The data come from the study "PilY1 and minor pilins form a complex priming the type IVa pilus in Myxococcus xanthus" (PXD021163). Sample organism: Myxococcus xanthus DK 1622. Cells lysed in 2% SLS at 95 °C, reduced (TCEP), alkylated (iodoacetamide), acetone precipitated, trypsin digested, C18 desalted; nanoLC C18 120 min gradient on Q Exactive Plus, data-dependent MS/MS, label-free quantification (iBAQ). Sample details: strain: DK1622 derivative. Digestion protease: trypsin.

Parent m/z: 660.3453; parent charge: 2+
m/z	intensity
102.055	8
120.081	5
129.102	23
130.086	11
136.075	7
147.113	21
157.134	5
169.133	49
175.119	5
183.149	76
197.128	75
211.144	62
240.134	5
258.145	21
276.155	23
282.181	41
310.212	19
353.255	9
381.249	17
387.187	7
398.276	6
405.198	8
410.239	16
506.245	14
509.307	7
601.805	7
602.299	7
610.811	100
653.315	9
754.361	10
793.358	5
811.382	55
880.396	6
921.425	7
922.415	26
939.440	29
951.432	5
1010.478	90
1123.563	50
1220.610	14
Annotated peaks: y11^2+ (610.811), y9 (1010.478), int(PL-CO) (183.149), b2 (197.128), int(PL) (211.144), y7 (811.382), y10 (1123.563), a2 (169.133), int(PLA) (282.181), y8 (939.440), y8-NH3 (922.415), y1-H2O (129.102), y2 (276.155), y1 (147.113), y2-H2O (258.145), b3 (310.212), b4 (381.249), int(PLAQ) (410.239), y11 (1220.610), y4 (506.245), y1-NH3 (130.086), y6 (754.361), a4 (353.255), y5 (653.315), y3 (405.198), imm. E (102.055), y3-H2O (387.187), y11-H2O^2+ (601.805), y11-NH3^2+ (602.299), y8-H2O (921.425), b5 (509.307), imm. F (120.081)
Peptide: VPLAQGTFTEEK [confident, 99%]
Molecular formula: C59H94N14O20 | Calculated monoisotopic mass: 1318.6769 Da | Mass error: -0.6 ppm | Explained intensity: 95% | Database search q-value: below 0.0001 | Species: Myxococcus xanthus | Observed mass: 1318.676 Da